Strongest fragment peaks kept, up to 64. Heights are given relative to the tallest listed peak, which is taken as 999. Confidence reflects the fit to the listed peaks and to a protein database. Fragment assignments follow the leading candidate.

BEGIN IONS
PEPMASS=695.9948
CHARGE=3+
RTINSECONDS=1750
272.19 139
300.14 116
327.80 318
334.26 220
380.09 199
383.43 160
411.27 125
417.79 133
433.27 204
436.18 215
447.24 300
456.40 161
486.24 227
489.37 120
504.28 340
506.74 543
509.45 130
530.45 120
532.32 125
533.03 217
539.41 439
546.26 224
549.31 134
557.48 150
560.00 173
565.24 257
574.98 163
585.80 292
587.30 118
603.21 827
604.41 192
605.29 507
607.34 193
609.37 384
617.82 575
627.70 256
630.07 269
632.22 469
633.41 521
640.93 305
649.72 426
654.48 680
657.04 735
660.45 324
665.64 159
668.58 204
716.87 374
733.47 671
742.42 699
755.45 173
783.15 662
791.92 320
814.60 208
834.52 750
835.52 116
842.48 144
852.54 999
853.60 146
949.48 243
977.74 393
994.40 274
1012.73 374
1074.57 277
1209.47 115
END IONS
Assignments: 272.19 is y2 | 557.48 is y5 | 654.48 is y6 | 327.80 is y6(2+) | 755.45 is y7 | 852.54 is y8 | 1012.73 is y9 | 649.72 is y12(2+) | 742.42 is y14(2+) | 791.92 is y15(2+) | 433.27 is b4 | 504.28 is b5 | 603.21 is b6 | 1074.57 is b11 | 617.82 is b12(2+) | 716.87 is b14(2+) | 300.14 is b3-18 | 486.24 is b5-18 | 842.48 is b9-17 or b17-18(2+) | 994.40 is y19(2+) or y9-18 | 604.41 is b6+i | 853.60 is y8+i
Rank 1: VAM[Oxidation]DAVANASQC[Carbamidomethyl]PTPGDLPR - high
Modifications: oxidation on M3 and carbamidomethylation on C12; Molecular formula: C85H140N26O31S2; Calculated mass: 2084.9619 Da; Precursor error: +0.3 ppm; Backbone bonds with an ion: 10 of 19; Protein: Lipoprotein (MXAN_0962, Q1DDQ0); Residues: 914-933; Stretches of unproven order: V1-D4, A7-N8, A9-Q11, G16-L18, P19-R20

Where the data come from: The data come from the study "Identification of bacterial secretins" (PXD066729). Sample details: organism: Microcoleus autumnalis (Phormidium autumnale); material: cell envelope. Proteins were digested with trypsin. Instrument = LTQ Orbitrap Elite; fragmentation = CID. MS2 resolution: low (0.5 m/z tolerance).